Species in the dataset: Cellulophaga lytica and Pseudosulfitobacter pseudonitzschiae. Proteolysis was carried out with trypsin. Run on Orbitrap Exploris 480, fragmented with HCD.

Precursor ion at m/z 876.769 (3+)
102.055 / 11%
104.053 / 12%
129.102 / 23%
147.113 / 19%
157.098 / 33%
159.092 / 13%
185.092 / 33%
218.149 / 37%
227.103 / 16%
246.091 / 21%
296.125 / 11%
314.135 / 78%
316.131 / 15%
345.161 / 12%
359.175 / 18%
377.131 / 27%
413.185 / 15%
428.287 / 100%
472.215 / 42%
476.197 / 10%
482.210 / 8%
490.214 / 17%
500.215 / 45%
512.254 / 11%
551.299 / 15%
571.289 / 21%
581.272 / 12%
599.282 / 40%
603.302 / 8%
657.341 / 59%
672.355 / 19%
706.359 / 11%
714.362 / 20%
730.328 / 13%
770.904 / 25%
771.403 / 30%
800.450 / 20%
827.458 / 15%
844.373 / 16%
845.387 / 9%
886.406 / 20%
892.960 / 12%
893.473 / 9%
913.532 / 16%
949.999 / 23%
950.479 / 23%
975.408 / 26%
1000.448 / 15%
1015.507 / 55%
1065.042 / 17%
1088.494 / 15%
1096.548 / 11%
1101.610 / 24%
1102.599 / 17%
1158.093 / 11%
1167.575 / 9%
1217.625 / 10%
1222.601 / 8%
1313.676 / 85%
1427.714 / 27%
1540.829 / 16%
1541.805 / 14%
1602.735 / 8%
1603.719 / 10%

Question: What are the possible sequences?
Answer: SPEWVMNMILNPDGMLKEDPIAK, 99%

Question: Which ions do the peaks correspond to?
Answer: 428.29 -> y4, 1313.68 -> y12, 314.14 -> b3, 657.34 -> y12^2, 1015.51 -> y18^2, 500.22 -> b4, 599.28 -> b5, 218.15 -> y2, 157.10 -> a2, 185.09 -> b2, 771.40 -> y14^2 13C, 1427.71 -> y13, 377.13 -> int(MNM), 975.41 -> b8, 770.90 -> y14^2, 1101.61 -> y10, 129.10 -> y1-H2O, 950.00 -> y17^2, 571.29 -> a5, 246.09 -> int(MN), 800.45 -> y7, 714.36 -> y13^2, 147.11 -> y1, 672.36 -> y6, 359.18 -> int(NMI), 1065.04 -> y19^2, 490.21 -> int(MNMI), 227.10 -> int(PE), 844.37 -> b7, 1540.83 -> y14, 913.53 -> y8, 551.30 -> y10^2, 1088.49 -> b9, 413.19 -> int(PEW), 316.13 -> int(EW), 827.46 -> y15^2, 730.33 -> b6, 159.09 -> Imm-W, 892.96 -> y16^2, 104.05 -> Imm-M, 581.27 -> b5-H2O, 345.16 -> int(VMN), 1158.09 -> y20^2, 296.13 -> b3-H2O, 102.06 -> Imm-E, 512.25 -> int(PEWV), 476.20 -> int(VMNM), 1222.60 -> y21^2, 482.21 -> b4-H2O

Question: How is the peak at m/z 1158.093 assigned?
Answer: The ion y20^2 gives the peak at m/z 1158.093; it corresponds to the last 20 residues (WVMNMILNPDGMLKEDPIAK), charge 2+.

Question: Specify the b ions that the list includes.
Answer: b2, b3, b4, b5, b6, b7, b8 and b9.

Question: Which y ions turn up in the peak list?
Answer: y1, y2, y4, y6, y7, y8, y10, y12, y13, y14, y15, y16, y17, y18, y19, y20 and y21.

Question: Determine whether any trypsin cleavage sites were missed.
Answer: Yes: after K17 (1 in all).